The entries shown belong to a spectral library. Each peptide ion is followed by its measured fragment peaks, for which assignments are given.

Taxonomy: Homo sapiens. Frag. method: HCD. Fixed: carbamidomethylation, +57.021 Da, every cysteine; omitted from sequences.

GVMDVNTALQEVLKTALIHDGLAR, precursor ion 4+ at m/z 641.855
102.0549,4 [E immonium] 104.0532,42 [M immonium] 110.0717,19 [H immonium] 120.0809,25
122.0095,15 129.0663,5 129.1025,100 [a2] 130.0653,4
136.0759,95 137.1166,22 141.1021,4 157.0971,28 [b2]
157.1333,6 159.0916,4 169.0973,5 175.1188,5 [y1]
181.1392,20 187.1076,17 [internal-DV-CO] 199.1796,4 201.1231,4 [internal-EV-CO]
215.1026,11 [internal-DV] 215.1400,6 216.0983,17 [internal-NT] 219.0794,11 [internal-MD-CO]
229.1186,5 [internal-EV] 247.0743,30 [internal-MD] 252.1766,18 334.6776,15 [y6²⁺]
365.2600,21 403.1655,4 [b4] 416.2621,25 [y4] 478.3435,37
531.2853,7 [y5] 591.4291,17 593.3562,4 648.3478,8
648.4509,42 650.3768,5 [y18³⁺] 654.3917,15 [y12²⁺] 668.3471,18 [y6]
688.7272,7 703.9230,4 [y13²⁺] 749.4979,28 768.4451,12 [y14²⁺]
781.4302,15 [y7] 790.4002,5 823.9579,6 [y15-NH3²⁺] 832.4726,12 [y15²⁺]
844.4213,5 861.4393,6 889.0241,13 [y16²⁺] 889.5176,16
894.5191,7 [y8] 898.4974,33 925.0368,15 965.5523,4 [y9]
966.5492,11 [y18-NH3²⁺] 975.0681,4 [y18²⁺] 1023.5620,4 [y19-NH3²⁺] 1032.0693,4 [y19²⁺]
1061.5397,7 1062.5641,5 1066.5997,14 [y10] 1194.7023,5 [y11]
Confidence in the match: 0.99

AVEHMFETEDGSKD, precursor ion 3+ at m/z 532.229
110.0715,10 [H immonium] 120.0809,19 [F immonium] 129.1023,77 134.0447,6 [y1]
143.1179,67 [a2] 171.1127,21 [b2] 185.0920,5 198.1237,6 [internal-SK-H2O]
203.1025,13 [internal-ET-CO] 213.0870,9 [internal-ET-H2O] 216.1340,16 [internal-SK] 221.1029,6
227.0655,7 231.0976,15 [internal-ET] 249.0981,20 [internal-EH-H2O] 255.1453,6
262.1394,32 [y2] 267.1086,30 [internal-EH] 269.1065,7 [internal-HM] 344.1675,26
349.1728,12 [y3] 366.1769,6 [internal-VEH] 370.1718,7 380.1384,8 [internal-EHM-H2O]
388.1813,8 [y4-H2O] 398.1489,23 [internal-EHM] 406.1927,63 [y4] 437.2135,23 [b4]
473.2097,6 [b8²⁺] 492.2565,8 497.2168,7 [internal-VEHM] 499.2146,6
503.2098,8 [y5-H2O] 517.2238,7 521.2199,100 [y5] 540.2585,11 [a5]
545.2178,12 [internal-EHMF] 568.2545,39 [b5] 632.2519,23 [y6-H2O] 639.2591,6 [y11-H2O²⁺]
646.2668,6 648.2628,6 [y11²⁺] 650.2620,39 [y6] 656.2486,5
674.2599,13 687.3292,7 [a6] 694.7741,8 703.7800,13 [y12-H2O²⁺]
712.7831,6 [y12²⁺] 715.3209,39 [b6] 745.2986,6 751.3089,36 [y7]
757.2963,7 773.3284,6 816.3688,6 [a7] 844.3635,52 [b7]
862.3384,9 [y8-H2O] 880.3472,9 [y8] 927.4021,25 [b8-H2O] 945.4130,12 [b8]
1009.4055,6 [y9-H2O] 1027.4237,11 [y9] 1140.4554,7 [y10-H2O] 1158.4612,10 [y10]
Confidence in the match: 0.99

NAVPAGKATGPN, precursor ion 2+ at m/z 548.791
129.1024,2 141.0653,2 141.1023,2 [internal-PA-CO] 158.0917,17 [a2]
169.0968,2 [internal-PA] 186.0866,42 [b2] 186.1249,2 [internal-GK] 224.3203,1
226.1184,7 [internal-PAG] 230.1128,2 [y2] 257.1593,3 [a3] 267.1451,4 [b3-H2O]
268.1278,8 [b3-NH3] 285.1547,39 [b3] 287.1340,1 [y3] 354.2119,8 [internal-PAGK]
388.1843,2 [y4] 392.8137,2 398.2027,3 [y9-NH3²⁺] 406.7157,27 [y9²⁺]
407.2397,2 425.2479,10 [internal-PAGKA] 428.8317,2 459.2203,2 [y5]
508.2855,2 526.2955,8 [internal-PAGKAT] 583.3168,8 587.3126,1 [y6]
644.3316,9 [y7] 710.4388,1 715.3692,8 [y8] 794.4173,6 [y9-H2O]
795.3979,8 [y9-NH3] 812.4227,100 [y9] 911.4891,2 [y10] 937.0355,1
969.6965,1
Confidence in the match: 0.99

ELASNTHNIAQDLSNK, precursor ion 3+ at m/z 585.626
147.1125,27 [y1] 175.1185,17 177.1016,18 197.1282,61
201.1231,19 [internal-LS] 205.0969,24 215.1387,77 [a2] 225.1224,17 [b2-H2O]
226.1180,19 243.1317,16 [b2] 261.1550,22 [y2] 268.1646,12
279.0792,29 296.1602,12 [b3-H2O] 297.0897,100 304.1647,14
348.1877,37 [y3] 374.2137,25 388.2300,33 461.2719,27 [y4]
501.7404,18 556.2844,16 560.2794,13 570.2929,23 [y10²⁺]
576.2983,44 [y5] 602.3311,14 620.8163,19 [y11²⁺] 625.2599,14
653.3152,31 662.3163,14 666.3171,12 667.3133,14
669.3254,15 [y12-NH3²⁺] 673.3198,15 677.8371,19 [y12²⁺] 687.3294,30 [y6-NH3]
704.3555,53 [y6] 712.3538,12 [y13-H2O²⁺] 712.8412,15 [y13-NH3²⁺] 713.3497,18
715.8281,13 716.3396,14 721.3531,73 [y13²⁺] 722.8448,14
723.3336,12 729.3865,16 738.3503,24 747.8683,12 [b14²⁺]
748.3643,26 [y14-NH3²⁺] 756.8721,82 [y14²⁺] 775.3992,55 [y7] 787.4006,15
818.3871,27 836.3969,17 837.3968,19 849.3852,42 [b8-H2O]
872.8870,16 888.4879,17 919.4397,21 962.4692,31 [b9-H2O]
985.4482,19 1002.5193,34 [y9] 1020.4844,30 1033.5026,14 [b10-H2O]
Confidence in the match: 0.99